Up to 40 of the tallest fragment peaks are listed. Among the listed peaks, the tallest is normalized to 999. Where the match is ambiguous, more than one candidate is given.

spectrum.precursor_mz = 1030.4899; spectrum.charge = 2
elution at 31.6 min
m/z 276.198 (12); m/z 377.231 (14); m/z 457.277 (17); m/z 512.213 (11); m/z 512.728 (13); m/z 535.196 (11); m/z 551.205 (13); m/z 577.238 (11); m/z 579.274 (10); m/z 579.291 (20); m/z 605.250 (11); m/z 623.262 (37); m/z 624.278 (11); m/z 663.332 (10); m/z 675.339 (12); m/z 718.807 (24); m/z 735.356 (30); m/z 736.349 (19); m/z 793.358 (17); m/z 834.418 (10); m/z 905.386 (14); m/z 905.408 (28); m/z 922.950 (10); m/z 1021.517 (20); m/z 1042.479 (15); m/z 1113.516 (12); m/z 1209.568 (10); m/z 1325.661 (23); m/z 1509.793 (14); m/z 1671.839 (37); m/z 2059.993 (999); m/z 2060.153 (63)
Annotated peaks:
* 512.73 = y9-H2O(2+)
* 551.21 = b5
* 579.27 = y5
* 663.33 = y12(2+)
* 675.34 = b13-NH3(2+)
* 834.42 = b8
* 905.39 = y8
* 922.95 = y17(2+)
* 1042.48 = y9
* 1113.52 = y10
* 1209.57 = y11-NH3
* 1325.66 = y12
* 1509.79 = y14
* 2059.99 = precursor
Possible sequences: {"(+57.02)-ASGDYAIVIAHNPDSDTTR": "35%", "ASGD(+57.02)YAIVIAHNPDSDTTR": "5%"}
Neutral mass: 2058.965 Da

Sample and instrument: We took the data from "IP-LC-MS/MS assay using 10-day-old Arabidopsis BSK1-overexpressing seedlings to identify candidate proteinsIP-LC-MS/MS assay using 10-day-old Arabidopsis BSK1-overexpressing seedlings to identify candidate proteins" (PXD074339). The biological material was derived from Arabidopsis thaliana. The proteins were cleaved with trypsin. Precursors were fragmented using CID; instrument: timsTOF Pro.